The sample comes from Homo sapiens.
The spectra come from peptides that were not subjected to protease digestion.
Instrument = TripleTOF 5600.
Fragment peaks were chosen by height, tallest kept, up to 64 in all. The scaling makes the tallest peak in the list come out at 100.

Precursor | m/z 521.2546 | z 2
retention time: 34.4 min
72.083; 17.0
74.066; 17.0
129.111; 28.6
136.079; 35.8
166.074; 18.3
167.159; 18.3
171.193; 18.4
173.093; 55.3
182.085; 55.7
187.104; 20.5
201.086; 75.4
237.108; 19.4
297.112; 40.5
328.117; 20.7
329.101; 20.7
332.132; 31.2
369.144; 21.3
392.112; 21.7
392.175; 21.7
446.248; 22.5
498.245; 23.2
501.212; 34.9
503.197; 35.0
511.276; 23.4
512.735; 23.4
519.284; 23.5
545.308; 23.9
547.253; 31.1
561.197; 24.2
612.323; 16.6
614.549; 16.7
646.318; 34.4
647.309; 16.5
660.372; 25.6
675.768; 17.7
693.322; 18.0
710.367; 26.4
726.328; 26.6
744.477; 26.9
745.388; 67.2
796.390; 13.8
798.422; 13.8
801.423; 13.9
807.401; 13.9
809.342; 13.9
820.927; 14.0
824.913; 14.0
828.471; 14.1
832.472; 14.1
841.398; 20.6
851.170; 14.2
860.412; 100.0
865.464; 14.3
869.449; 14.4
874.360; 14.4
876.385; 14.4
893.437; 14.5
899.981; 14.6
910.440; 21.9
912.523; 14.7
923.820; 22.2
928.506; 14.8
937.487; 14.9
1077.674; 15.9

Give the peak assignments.
297.112 [y2] | 710.367 [y6] | 841.398 [y7] | 201.086 [b2] | 332.132 [b3] | 547.253 [b5] | 646.318 [b6] | 745.388 [b7] | 860.412 [b8] | 173.093 [a2] | 512.735 [prec-NH3++]

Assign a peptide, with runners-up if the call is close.
AEMKSVVDY
Assignment confidence: high, 99%
Not ruled out: n/a

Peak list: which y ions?
y2, y6 and y7.

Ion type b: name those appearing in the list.
b2, b3, b5, b6, b7 and b8.

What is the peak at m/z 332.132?
That peak, m/z 332.132, is b3: the first 3 residues (AEM), charge 1+.